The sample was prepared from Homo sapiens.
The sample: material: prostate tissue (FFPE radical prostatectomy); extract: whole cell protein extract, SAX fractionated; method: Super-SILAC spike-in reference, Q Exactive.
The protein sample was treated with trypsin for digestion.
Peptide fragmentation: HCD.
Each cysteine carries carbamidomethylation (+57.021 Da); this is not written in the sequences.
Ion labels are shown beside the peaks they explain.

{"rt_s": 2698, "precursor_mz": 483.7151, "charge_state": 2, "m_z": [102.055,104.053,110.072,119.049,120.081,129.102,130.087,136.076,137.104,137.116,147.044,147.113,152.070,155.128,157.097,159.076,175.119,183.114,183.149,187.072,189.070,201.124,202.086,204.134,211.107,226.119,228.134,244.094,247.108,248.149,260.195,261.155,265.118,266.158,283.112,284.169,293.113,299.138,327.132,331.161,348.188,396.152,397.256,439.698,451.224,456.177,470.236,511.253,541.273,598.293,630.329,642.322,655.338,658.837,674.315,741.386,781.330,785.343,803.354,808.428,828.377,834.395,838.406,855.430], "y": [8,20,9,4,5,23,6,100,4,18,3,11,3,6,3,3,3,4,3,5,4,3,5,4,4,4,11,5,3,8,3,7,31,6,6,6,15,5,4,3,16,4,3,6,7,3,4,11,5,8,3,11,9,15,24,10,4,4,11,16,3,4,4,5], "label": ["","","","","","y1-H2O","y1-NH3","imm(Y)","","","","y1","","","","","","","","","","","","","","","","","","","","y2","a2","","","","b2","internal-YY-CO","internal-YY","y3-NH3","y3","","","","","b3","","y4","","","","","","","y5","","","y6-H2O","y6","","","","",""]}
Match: YQ(deam)YYSNK
ID confidence: 99%
PTMs: deamidation on Q2; Theoretical neutral mass: 965.4131 Da; Error: +2.7 ppm; Intensity explained: 48%; Bonds covered: 6 of 6; Protein: Phospholipase A2, membrane associated (PLA2G2A, P14555); Protein positions: 129-135; Stretches of unproven order: none